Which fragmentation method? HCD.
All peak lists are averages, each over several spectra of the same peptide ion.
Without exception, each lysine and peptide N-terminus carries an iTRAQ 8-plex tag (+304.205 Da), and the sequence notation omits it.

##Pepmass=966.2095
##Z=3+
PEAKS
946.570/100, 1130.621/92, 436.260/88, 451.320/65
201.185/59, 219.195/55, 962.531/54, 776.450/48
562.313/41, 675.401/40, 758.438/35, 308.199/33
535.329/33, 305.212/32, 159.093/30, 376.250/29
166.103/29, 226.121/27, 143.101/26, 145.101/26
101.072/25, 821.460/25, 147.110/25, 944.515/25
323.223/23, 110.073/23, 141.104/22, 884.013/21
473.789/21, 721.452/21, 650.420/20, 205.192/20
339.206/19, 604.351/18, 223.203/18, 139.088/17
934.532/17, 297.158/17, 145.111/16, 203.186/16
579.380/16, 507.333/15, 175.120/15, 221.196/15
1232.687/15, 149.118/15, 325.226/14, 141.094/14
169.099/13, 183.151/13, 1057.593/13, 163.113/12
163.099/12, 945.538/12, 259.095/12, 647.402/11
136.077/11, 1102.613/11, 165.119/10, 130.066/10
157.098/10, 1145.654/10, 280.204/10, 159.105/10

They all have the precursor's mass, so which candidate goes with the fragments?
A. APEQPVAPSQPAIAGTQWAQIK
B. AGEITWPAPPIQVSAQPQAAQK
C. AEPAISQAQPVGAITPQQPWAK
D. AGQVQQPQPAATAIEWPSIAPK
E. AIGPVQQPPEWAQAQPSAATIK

B fits best. Looking at matched b and y ions, we get 2 for A, 15 for B, 2 for C, 4 for D and 2 for E.

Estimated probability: 0.99
Peaks accounted for: immonium Q (101.072); internal PA-CO (141.104); immonium W (159.093); internal PA (169.099); internal QP (226.121); internal AQP (297.158); intact tag (305.212); internal PPI (308.199); internal PIQ (339.206); b1 (376.250); internal PPIQ (436.260); y1 (451.320); y6++ (473.789); internal PPIQV (535.329); b3 (562.313); y2 (579.380); internal PAPPIQ (604.351); a4 (647.402); y3 (650.420); b4 (675.401); y4 (721.452); b5-H2O (758.438); b5 (776.450); y14++ (884.013); a6 (934.532); b6-H2O (944.515); y6 (946.570); b6 (962.531); y7-NH3 (1057.593); y18-H2O++ (1102.613); b8 (1130.621); y8 (1145.654); y9 (1232.687)